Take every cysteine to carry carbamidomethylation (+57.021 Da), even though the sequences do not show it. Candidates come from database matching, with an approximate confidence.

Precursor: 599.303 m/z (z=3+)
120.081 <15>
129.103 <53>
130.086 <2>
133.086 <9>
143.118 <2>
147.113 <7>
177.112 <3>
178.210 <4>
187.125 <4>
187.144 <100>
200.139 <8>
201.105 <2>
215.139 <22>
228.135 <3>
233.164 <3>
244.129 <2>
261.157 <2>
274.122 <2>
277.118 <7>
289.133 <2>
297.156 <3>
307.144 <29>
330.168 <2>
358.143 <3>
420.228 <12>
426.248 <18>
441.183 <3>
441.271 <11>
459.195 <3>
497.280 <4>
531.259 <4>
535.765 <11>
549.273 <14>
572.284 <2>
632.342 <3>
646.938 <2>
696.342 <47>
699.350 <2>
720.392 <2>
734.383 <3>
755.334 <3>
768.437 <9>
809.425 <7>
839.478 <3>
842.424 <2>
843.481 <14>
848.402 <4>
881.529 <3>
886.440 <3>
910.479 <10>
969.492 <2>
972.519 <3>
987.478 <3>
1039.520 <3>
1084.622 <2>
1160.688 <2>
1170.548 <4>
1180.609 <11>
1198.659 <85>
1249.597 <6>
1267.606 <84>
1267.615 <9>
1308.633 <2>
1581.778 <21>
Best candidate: TLDAKPMETLFEICK
Posterior probability: 0.99
PTMs: only the fixed ones
Theoretical neutral mass: 1794.8896 Da
Explained intensity: 65%
Cleavages seen: 12 of 14
From protein: 26S proteasome non-ATPase regulatory subunit 5 (LOC113500662, A0A7E5WAV8)
Location: 393-407
Protein's organism: Trichoplusia ni
Neutral mass: 1794.887 Da
Ion assignments: immonium F (120.081), y1-18 (129.103), y1-17 (130.086), y1 (147.113), a2 (187.144), AK internal (200.139), b2 (215.139), IC internal (274.122), FE internal (277.118), y2-18 (289.133), y2 (307.144), b3 (330.168), PME internal (358.143), y3 (420.228), PMET internal (459.195), y4-18 (531.259), y4 (549.273), y5 (696.342), y6 (809.425), b8 (886.440), y7 (910.479), b9 (987.478), y8 (1039.520), y9 (1170.548), y10-18 (1249.597), y10 (1267.606), y13 (1581.778)

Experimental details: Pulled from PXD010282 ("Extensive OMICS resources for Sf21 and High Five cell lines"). Species listed for the study: Spodoptera frugiperda and Trichoplusia ni. Sample conditions: strain: High Five; material: cells; extract: tryptic peptides, high pH reversed-phase prefractionated; method: MaxQuant Andromeda peak list, HCD FTMS. Proteins were digested with trypsin. These are deconvoluted peaks, so an ion of higher charge, the precursor included, can appear at its 1+ m/z.